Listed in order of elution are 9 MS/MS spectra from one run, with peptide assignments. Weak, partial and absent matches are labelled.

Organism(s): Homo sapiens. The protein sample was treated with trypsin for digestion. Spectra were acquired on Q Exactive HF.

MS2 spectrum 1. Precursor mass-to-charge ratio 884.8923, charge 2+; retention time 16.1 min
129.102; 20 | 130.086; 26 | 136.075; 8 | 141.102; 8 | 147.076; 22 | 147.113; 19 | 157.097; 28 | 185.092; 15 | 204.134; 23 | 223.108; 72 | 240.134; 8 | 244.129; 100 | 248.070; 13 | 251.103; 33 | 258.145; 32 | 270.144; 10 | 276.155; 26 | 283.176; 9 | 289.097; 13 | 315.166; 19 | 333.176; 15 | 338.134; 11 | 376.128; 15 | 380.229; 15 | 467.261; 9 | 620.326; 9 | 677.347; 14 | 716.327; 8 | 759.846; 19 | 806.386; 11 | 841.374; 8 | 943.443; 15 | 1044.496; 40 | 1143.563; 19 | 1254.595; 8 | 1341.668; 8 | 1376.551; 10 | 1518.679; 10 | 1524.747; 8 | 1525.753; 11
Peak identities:
147.113: y1 +K
333.176: y2 +E(cam)
620.326: y5 +STV
677.347: y6 +G
806.386: y7 +E
943.443: y8 +H
1044.496: y9 +T
1143.563: y10 +V
716.327: y12++ +C(cam)Q
1518.679: y13 +S
759.846: y13++
841.374: y14++ +Y
251.103: b2 +SY
338.134: b3 +S
129.102: y1-H2O
130.086: y1-NH3
315.166: y2-H2O
1254.595: y11-NH3
223.108: a2
248.070: int(SC(cam))
289.097: int(C(cam)Q)
376.128: int(SC(cam)Q)
136.075: imm Y
Rank 1: SYSC(cam)QVTHEGSTVE(cam)K (45%); SYSC(cam)QVTHE(cam)GSTVEK (15%)
Neutral mass: 1767.770 Da

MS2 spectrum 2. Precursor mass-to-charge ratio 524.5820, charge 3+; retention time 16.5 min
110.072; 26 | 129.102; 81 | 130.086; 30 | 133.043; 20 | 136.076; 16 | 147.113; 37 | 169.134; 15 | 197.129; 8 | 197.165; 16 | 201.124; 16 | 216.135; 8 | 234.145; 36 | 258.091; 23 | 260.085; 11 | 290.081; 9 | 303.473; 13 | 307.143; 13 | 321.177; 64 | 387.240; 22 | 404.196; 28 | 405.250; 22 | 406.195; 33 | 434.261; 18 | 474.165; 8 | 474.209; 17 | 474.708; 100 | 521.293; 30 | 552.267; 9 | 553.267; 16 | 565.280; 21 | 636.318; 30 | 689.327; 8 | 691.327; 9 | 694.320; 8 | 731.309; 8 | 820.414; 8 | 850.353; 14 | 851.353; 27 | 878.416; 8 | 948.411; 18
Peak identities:
147.113: y1 +K
234.145: y2 +S
321.177: y3 +S
434.261: y4 +I
521.293: y5 +S
636.318: y6 +D
878.416: y8 +NQ
405.250: b3 +KYI
565.280: b4 +C(cam)
694.320: b5 +E
129.102: y1-H2O
130.086: y1-NH3
216.135: y2-H2O
387.240: b3-H2O
133.043: imm C(cam)
136.076: imm Y
Rank 1: KYIC(cam)ENQDSISSK (99%)
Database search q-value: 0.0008
Protein match: Albumin (ALB, P02768)
Residues: 286-298
Taxon: Homo sapiens
Neutral mass: 1570.724 Da

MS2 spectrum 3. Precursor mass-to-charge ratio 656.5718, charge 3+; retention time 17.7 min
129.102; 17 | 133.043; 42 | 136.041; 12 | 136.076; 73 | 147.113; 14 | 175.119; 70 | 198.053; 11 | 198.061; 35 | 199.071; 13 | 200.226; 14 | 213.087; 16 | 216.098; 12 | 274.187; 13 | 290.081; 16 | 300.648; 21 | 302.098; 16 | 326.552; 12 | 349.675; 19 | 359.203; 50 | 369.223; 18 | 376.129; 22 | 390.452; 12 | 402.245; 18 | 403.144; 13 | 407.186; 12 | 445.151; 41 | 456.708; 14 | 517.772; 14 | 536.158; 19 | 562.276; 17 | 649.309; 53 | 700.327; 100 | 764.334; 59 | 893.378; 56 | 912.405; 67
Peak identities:
175.119: y1 +R
274.187: y2 +V
402.245: y3 +Q
562.276: y4 +C(cam)
649.309: y5 +S
764.334: y6 +D
893.378: y7 +E
216.098: b2 +(cam)-TG
376.129: b3 +C(cam)
536.158: b4 +C(cam)
290.081: int(C(cam)E)
133.043: imm C(cam)
136.076: imm Y
Rank 1: (cam)-TGC(cam)C(cam)YSC(cam)EEDSC(cam)QVR (70%)
Neutral mass: 1966.694 Da

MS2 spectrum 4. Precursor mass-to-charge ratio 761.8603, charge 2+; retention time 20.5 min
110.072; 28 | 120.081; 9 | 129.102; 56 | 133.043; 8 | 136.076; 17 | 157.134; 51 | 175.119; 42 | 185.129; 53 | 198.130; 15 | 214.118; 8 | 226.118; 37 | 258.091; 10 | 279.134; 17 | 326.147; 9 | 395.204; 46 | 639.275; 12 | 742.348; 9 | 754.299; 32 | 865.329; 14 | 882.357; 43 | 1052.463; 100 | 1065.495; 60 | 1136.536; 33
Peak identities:
175.119: y1 +R
395.204: y3 +GY
639.275: y5 +ED
754.299: y6 +D
882.357: y7 +Q
1052.463: y9 +GL
185.129: b2 +AL
865.329: y7-NH3
157.134: a2
136.076: imm Y
Rank 1: ALERGLQDEDGYR isolated at M+1 (85%); ALERGLQ(deam)DEDGYR (5%)
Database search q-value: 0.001
Neutral mass: 1521.706 Da (M+1 peak)

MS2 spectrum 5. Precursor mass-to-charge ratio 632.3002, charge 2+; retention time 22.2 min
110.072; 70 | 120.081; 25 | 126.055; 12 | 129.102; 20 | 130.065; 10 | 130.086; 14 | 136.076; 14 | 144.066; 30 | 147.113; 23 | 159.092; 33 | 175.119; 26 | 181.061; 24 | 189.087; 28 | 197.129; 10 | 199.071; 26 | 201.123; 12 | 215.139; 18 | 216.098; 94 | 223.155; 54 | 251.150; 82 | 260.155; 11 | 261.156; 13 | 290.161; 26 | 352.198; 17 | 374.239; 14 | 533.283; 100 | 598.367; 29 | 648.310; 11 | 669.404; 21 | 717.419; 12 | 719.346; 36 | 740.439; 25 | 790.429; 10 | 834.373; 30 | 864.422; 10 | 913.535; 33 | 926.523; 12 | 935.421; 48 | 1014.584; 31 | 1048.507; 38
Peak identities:
175.119: y1 +R
533.283: y5
648.310: y6 +D
719.346: y7 +A
834.373: y8 +D
935.421: y9 +T
1048.507: y10 +L
216.098: b2 +SQ
199.071: b2-NH3
120.081: imm F
Rank 1: SQLTDADGPFGR (99%)
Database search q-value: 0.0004
Protein match: Mucin-5AC (MUC5AC, P98088)
Residues: 632-643
Taxon: Homo sapiens
Neutral mass: 1262.586 Da

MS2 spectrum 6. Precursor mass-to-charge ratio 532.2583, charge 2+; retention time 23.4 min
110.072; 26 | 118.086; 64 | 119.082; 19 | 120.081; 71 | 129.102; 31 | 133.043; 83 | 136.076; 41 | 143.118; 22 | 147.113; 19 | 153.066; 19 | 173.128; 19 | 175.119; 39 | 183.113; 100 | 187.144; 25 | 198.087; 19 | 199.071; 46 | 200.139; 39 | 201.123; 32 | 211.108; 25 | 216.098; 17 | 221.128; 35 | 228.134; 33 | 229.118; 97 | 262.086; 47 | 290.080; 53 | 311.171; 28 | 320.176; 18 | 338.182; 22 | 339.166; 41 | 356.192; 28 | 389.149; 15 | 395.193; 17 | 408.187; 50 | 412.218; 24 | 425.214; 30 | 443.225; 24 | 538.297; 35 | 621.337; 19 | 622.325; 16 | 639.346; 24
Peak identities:
118.086: y1 +V
228.134: b2 +QV
356.192: b3 +Q
443.225: b4 +S
229.118: y2-H2O
389.149: y3-H2O
211.108: b2-NH3
338.182: b3-H2O
339.166: b3-NH3
425.214: b4-H2O
538.297: b5-H2O
639.346: b6-H2O
200.139: a2
133.043: imm C(cam)
Rank 1: QVQSLTC(cam)EV (99%)
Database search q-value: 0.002
Protein match: Vimentin (VIM, P08670)
Residues: 322-330
Taxon: Homo sapiens
Neutral mass: 1062.502 Da

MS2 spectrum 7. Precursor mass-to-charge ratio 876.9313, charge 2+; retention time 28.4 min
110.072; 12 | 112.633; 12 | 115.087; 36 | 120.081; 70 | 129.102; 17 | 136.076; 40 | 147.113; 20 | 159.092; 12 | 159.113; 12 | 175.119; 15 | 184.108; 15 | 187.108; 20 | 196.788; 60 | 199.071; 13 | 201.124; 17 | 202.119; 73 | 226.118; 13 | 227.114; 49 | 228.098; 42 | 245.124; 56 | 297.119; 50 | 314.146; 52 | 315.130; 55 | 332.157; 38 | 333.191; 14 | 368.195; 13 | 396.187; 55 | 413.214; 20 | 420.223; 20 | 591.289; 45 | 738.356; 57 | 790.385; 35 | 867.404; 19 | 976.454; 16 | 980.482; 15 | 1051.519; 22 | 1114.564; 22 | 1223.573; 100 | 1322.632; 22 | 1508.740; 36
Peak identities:
147.113: y1 +K
333.191: y2 +W
420.223: y3 +S
591.289: y5 +GN
738.356: y6 +F
867.404: y7 +E
980.482: y8 +L
1051.519: y9 +A
1223.573: y11 +GD
1322.632: y12 +V
1508.740: y14 +SV
129.102: y1-H2O
227.114: b2-NH3
314.146: b3-NH3
413.214: b4-NH3
159.113: int(SV-CO)
187.108: int(SV)
120.081: imm F
159.092: imm W
Rank 1: SRSVVGDALEFGNSWK isolated at M+1 (90%)
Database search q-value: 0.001
Protein match: Mucin-5B (MUC5B, Q9HC84)
Residues: 1041-1056
Taxon: Homo sapiens
Neutral mass: 1751.848 Da (M+1 peak)

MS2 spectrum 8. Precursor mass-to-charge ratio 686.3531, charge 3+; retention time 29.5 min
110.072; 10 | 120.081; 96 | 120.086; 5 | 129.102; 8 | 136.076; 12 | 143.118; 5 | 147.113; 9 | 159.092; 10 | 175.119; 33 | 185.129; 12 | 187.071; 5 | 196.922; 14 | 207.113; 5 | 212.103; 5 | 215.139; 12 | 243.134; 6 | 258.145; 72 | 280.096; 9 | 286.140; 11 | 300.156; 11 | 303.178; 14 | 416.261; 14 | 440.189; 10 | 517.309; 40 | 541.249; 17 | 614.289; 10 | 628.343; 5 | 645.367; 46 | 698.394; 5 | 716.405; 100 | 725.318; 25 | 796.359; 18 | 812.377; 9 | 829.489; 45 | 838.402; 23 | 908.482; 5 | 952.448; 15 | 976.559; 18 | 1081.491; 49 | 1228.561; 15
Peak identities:
175.119: y1 +R
303.178: y2 +Q
416.261: y3 +L
517.309: y4 +T
645.367: y5 +Q
716.405: y6 +A
829.489: y7 +L
976.559: y8 +F
286.140: b2 +(cam)-DL
725.318: b6
838.402: b7 +L
952.448: b8 +N
1081.491: b9 +E
541.249: b9++
1228.561: b10 +F
628.343: y5-NH3
698.394: y6-H2O
258.145: a2
185.129: int(LA)
215.139: int(TL)
440.189: int(SSHQ)
110.072: imm H
120.081: imm F
Rank 1: (cam)-DLSSHQLNEFLAQTLQR (50%); D(cam)LSSHQLNEFLAQTLQR (15%)
Neutral mass: 2056.037 Da

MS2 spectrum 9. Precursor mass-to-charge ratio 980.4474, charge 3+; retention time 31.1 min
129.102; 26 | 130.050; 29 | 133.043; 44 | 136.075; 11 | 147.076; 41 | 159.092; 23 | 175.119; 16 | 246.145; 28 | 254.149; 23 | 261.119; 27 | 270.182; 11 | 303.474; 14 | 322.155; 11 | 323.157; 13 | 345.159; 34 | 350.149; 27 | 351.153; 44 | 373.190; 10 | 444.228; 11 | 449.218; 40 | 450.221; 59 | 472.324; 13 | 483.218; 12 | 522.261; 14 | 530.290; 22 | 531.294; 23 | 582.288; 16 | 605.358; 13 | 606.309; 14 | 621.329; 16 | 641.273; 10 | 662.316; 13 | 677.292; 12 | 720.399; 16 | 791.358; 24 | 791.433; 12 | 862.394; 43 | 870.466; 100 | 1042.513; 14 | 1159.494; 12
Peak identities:
175.119: y1 +R
472.324: y4 +LAL
870.466: y8
1042.513: y10 +GD
254.149: b2 +(cam)-VP
662.316: b6
791.358: b7 +E
862.394: b8 +A
129.102: a1
345.159: int(ALC(cam))
444.228: int(LC(cam)GL)
133.043: imm C(cam)
136.075: imm Y
Rank 1: (cam)-VPSSYAEALC(cam)GLC(cam)GNFNGDPADDLALR (35%)
Neutral mass: 2938.320 Da